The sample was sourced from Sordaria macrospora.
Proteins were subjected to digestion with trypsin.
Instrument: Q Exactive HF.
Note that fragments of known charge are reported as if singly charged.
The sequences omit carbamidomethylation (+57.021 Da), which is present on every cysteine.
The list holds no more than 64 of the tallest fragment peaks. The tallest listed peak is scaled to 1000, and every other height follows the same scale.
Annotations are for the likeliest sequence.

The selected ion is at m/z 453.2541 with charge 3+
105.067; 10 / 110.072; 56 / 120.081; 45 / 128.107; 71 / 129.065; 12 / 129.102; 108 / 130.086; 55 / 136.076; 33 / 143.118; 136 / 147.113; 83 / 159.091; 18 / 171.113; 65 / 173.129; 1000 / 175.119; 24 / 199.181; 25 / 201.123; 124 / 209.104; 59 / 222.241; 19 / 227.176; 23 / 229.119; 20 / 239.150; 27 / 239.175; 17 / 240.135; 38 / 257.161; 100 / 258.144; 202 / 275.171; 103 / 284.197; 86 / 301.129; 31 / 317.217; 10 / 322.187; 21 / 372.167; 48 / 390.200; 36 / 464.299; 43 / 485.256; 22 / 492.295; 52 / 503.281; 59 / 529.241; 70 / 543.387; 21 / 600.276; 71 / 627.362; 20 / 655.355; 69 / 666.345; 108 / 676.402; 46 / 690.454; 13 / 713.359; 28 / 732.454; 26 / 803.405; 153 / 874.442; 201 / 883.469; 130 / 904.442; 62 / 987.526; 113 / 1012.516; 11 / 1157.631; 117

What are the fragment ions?
Imm-H: 110.072
y1-H2O: 129.102
y1-NH3: 130.086
Imm-Y: 136.076
int. IG-CO: 143.118
y1: 147.113
int. IG: 171.113
a2: 173.129
int. LI-CO: 199.181
b2: 201.123
int. AH: 209.104
int. LI: 227.176
int. LD: 229.119
b3-H2O: 240.135
y2-H2O: 257.161
b3: 258.144
y2: 275.171
int. IGL: 284.197
int. HY: 301.129
int. IAH: 322.187
int. AHY: 372.167
y3: 390.200
y8-H2O++: 485.256
y4: 503.281
int. HYLD: 529.241
y5: 666.345
y6: 803.405
y7: 874.442
y8: 987.526
y10: 1157.631

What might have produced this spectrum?
SIGLIAHYLDQK, probability 0.99

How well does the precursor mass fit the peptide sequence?
Error +0.2 ppm vs. calculated m/z 453.2540.